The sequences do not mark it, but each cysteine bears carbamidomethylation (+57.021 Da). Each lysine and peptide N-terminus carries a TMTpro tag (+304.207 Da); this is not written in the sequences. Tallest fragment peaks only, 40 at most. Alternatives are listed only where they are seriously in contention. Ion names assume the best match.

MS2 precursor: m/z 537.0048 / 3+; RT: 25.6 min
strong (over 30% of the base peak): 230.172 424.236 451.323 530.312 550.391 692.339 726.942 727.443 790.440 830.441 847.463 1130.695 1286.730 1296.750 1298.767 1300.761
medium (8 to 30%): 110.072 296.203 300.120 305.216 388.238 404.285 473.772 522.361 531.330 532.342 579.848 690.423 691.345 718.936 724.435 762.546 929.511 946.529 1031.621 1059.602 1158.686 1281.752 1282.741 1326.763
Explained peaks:
451.323: y1 +K
550.391: y2 +V
762.546: y4 +VI
531.330: y7++ +PSD
847.463: b5
424.236: b5++
946.529: b6 +V
473.772: b6++
530.312: b7++ +I
1158.686: b8 +V
579.848: b8++
830.441: b5-NH3
929.511: b6-NH3
1130.695: a8
300.120: internal-PSD
305.216: whole tag
Peptide: SRPSDVIVK
Confidence in the match: high, 98%
Modified residues: only the fixed ones | Monoisotopic mass: 1607.9856 Da | Precursor mass error: +4.3 ppm | Cleavages seen: 5 of 8 | Species: Mus musculus | Precursor neutral mass: 1607.993 Da | Residues the ladder does not order: S1-R2, P3-D5

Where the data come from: In terms of species, the sample is from Mus musculus. The sample: material: medial prefrontal cortex. Enzymatic digestion was performed using trypsin. For these measurements the instrument was Orbitrap Fusion Lumos.